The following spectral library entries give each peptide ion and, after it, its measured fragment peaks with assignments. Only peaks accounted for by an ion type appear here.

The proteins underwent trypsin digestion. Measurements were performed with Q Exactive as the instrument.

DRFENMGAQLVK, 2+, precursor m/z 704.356
    mz 101.071 intensity 32 (imm Q)
    mz 104.053 intensity 9 (imm M)
    mz 120.081 intensity 4 (imm F)
    mz 129.066 intensity 4 (int(GA))
    mz 129.102 intensity 53 (y1-H2O)
    mz 130.086 intensity 49 (y1-NH3)
    mz 147.113 intensity 87 (y1)
    mz 200.103 intensity 25 (int(AQ))
    mz 228.170 intensity 4 (y2-H2O)
    mz 242.150 intensity 4 (int(QL))
    mz 246.181 intensity 38 (y2)
    mz 255.109 intensity 11 (b2-NH3)
    mz 257.124 intensity 8 (int(GAQ))
    mz 272.134 intensity 4 (b2)
    mz 359.264 intensity 16 (y3)
    mz 417.163 intensity 4 (b7-NH3++)
    mz 425.679 intensity 19 (b7++)
    mz 452.684 intensity 10 (b8-NH3++)
    mz 461.198 intensity 28 (b8++)
    mz 470.300 intensity 3 (y4-NH3)
    mz 525.228 intensity 16 (b9++)
    mz 548.247 intensity 13 (b4)
    mz 581.769 intensity 10 (b10++)
    mz 646.840 intensity 25 (y11++)
    mz 662.291 intensity 11 (b5)
    mz 695.844 intensity 10 (p-NH3++)
    mz 793.327 intensity 14 (b6)
    mz 850.348 intensity 31 (b7)
    mz 893.389 intensity 13 (a8)
    mz 921.389 intensity 37 (b8)
    mz 1021.447 intensity 13 (a9)
    mz 1032.412 intensity 4 (b9-NH3)
    mz 1049.446 intensity 100 (b9)
    mz 1134.539 intensity 40 (a10)
    mz 1162.532 intensity 52 (b10)
    mz 1233.608 intensity 19 (a11)
    mz 1261.599 intensity 25 (b11)
Confidence in the match: firm